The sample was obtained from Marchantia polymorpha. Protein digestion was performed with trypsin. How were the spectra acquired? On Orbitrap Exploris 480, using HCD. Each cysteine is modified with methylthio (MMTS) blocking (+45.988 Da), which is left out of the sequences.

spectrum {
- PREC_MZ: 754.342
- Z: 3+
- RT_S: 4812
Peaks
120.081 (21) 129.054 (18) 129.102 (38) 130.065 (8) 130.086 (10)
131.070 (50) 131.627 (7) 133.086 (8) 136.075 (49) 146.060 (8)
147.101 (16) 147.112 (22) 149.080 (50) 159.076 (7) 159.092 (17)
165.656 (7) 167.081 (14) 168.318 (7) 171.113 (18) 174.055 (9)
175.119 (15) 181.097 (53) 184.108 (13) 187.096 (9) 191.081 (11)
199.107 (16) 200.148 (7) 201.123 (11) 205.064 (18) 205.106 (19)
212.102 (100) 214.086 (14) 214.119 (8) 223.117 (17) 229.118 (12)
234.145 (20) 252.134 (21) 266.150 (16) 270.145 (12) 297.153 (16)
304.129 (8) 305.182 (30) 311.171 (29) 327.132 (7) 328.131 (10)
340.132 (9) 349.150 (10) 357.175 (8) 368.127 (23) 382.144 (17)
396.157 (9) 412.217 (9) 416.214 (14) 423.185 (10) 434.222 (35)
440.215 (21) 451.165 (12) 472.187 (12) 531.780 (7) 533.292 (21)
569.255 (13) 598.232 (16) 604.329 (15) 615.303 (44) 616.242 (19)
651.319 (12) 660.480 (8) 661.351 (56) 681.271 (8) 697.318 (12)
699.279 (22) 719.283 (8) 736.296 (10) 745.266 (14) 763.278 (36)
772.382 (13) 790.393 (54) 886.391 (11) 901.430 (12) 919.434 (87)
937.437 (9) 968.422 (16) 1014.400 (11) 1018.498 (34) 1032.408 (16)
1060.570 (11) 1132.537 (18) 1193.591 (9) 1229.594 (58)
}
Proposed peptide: M[Oxidation]GYTFM[Oxidation]PTAPNVEEGAVEASK [high, 99%]
PTMs: oxidation on M1 and oxidation on M6; Calculated monoisotopic mass: 2260.0028 Da; Explained intensity: 70%; Cleavages seen: 16 of 20; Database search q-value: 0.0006
Annotated peaks: 147.112: y1, 234.145: y2, 305.182: y3, 434.222: y4, 533.292: y5, 604.329: y6, 661.351: y7, 790.393: y8, 919.434: y9, 1018.498: y10, 1132.537: y11, 1229.594: y12, 615.303: y12(2+), 205.064: b2, 368.127: b3, 616.242: b5, 763.278: b6, 1032.408: b9, 129.102: y1-18, 130.086: y1-17, 416.214: y4-18, 772.382: y8-18, 901.430: y9-18, 304.129: b3-64, 451.165: b4-18, 598.232: b5-18, 699.279: b6-64, 745.266: b6-18, 968.422: b9-64, 1014.400: b9-18, 340.132: a3, 159.076: internal AS, 171.113: internal AV, 181.097: internal PT-18, 184.108: internal PN-28, 199.107: internal PT, 201.123: internal VE-28, 212.102: internal PN, 214.119: internal NV, 229.118: internal VE, 252.134: internal PTA-18, 270.145: internal PTA, 311.171: internal PNV, 357.175: internal EGAV, 396.157: internal TFM[Oxidation], 440.215: internal PNVE, 569.255: internal PNVEE, 120.081: immonium F, 136.075: immonium Y